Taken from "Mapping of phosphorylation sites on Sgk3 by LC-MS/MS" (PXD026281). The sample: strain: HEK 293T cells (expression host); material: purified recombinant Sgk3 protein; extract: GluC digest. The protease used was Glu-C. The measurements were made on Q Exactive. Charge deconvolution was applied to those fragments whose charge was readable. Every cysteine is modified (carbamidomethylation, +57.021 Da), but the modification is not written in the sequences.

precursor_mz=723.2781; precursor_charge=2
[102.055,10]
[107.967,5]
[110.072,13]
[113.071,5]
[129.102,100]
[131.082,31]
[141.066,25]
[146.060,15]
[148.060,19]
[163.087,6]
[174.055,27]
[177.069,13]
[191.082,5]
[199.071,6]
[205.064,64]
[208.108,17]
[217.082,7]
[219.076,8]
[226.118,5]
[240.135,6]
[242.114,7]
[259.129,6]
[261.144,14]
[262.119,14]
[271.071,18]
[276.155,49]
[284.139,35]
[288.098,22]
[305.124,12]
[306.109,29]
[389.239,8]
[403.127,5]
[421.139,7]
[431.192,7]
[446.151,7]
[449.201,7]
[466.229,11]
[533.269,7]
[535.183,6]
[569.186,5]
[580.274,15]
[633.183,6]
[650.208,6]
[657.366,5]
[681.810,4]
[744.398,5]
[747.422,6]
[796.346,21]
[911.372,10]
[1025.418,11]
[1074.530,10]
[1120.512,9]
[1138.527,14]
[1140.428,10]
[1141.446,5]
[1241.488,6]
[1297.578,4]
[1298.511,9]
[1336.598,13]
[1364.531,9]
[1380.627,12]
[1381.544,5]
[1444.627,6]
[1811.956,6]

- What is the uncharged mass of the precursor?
  1444.542 Da = 2 × (m/z − 1.00728).

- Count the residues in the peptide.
  Residue count: 12.

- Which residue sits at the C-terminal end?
  Glutamate, E.

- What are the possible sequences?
  M[+15.9949]GTDNDSENW[+3.9949]KE, 0.90

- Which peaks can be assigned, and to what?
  [(102.055, "Imm-E"), (141.066, "b2-CH4SO"), (148.060, "y1"), (177.069, "a2"), (205.064, "b2"), (242.114, "b3-CH4SO"), (259.129, "y2-NH3"), (276.155, "y2"), (288.098, "b3-H2O"), (306.109, "b3"), (403.127, "b4-H2O"), (421.139, "b4"), (446.151, "int TDND"), (449.201, "y3-NH3"), (466.229, "y3"), (535.183, "b5"), (580.274, "y4"), (633.183, "b6-NH3"), (650.208, "b6"), (796.346, "y6"), (911.372, "y7"), (1025.418, "y8"), (1241.488, "y10")]

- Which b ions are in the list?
  b2, b3, b4, b5 and b6.